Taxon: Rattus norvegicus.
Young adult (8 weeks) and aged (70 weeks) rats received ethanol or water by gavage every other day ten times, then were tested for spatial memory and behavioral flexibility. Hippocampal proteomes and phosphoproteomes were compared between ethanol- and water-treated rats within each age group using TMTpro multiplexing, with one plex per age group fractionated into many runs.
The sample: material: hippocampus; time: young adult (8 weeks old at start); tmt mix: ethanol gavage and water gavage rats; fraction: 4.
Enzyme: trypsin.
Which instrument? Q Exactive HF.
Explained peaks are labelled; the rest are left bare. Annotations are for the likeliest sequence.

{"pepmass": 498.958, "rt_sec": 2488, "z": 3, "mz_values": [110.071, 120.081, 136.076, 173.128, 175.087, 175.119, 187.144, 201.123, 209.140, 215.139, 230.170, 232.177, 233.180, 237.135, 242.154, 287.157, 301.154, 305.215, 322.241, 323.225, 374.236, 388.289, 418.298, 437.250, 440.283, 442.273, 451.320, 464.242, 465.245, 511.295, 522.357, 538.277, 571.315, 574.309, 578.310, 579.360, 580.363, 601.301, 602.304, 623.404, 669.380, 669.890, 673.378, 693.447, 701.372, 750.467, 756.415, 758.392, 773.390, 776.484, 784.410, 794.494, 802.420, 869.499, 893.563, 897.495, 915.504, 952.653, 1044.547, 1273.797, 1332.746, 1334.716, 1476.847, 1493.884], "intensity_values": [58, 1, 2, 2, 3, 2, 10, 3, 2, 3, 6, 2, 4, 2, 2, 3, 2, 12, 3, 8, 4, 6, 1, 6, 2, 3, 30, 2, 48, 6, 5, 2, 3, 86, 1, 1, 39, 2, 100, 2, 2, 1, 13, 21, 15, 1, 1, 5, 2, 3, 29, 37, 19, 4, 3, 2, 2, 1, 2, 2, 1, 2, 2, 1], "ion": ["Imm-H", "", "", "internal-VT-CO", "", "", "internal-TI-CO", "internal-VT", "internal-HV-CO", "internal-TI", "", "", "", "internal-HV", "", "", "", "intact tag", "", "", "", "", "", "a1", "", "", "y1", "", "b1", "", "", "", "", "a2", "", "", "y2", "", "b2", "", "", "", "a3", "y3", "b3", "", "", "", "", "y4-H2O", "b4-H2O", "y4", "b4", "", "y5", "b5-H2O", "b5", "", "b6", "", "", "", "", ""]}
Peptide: (tmtpro)-C(cam)HVTIEK(tmtpro)
How sure: 99%
Modified residues: a TMTpro tag on the N-terminus, carbamidomethylation on C1 and a TMTpro tag on K7
Theoretical neutral mass: 1493.8521 Da
Intensity explained: 84%
Bond coverage: 6 of 6
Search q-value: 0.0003
Protein: RBR-type E3 ubiquitin transferase (Arih1, A0A8I5ZSJ6)
Organism: Rattus norvegicus
Precursor neutral mass: 1493.852 Da
Stretches of unproven order: none